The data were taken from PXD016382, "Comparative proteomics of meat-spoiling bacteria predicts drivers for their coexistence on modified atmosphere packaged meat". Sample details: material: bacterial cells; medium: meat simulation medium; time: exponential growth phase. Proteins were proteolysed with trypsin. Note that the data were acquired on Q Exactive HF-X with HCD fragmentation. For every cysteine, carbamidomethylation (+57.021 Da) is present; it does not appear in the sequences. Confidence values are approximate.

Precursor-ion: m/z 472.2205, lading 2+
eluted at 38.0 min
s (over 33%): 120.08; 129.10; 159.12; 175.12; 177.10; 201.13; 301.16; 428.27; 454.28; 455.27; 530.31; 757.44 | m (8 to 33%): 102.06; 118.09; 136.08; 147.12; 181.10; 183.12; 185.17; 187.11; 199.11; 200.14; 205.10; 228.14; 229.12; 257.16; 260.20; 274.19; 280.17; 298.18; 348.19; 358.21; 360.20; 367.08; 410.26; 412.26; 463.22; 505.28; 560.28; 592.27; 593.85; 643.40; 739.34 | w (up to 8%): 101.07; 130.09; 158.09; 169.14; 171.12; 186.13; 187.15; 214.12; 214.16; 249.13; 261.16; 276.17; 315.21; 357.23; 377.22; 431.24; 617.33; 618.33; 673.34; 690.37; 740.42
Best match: GFFEDSNK (confident, 99%)
Error: +19.2 ppm | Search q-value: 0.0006 | Precursor neutral mass: 942.426 Da | Order not fixed by the main ion series: G1-F2
Peak annotations: 120.08 [immonium F] | 177.10 [a2] | 129.10 [y1-H2O] | 739.34 [y6] | 147.12 [y1] | 592.27 [y5] | 463.22 [y4] | 102.06 [immonium E] | 348.19 [y3] | 205.10 [b2] | 130.09 [y1-NH3] | 261.16 [y2]
Probable second peptide in the scan: SVNIGIANR [z=2] - 175.12 [y1] | 187.11 [b2] | 301.16 [b3] | 360.20 [y3] | 530.31 [y5] | 643.40 [y6] | 757.44 [y7]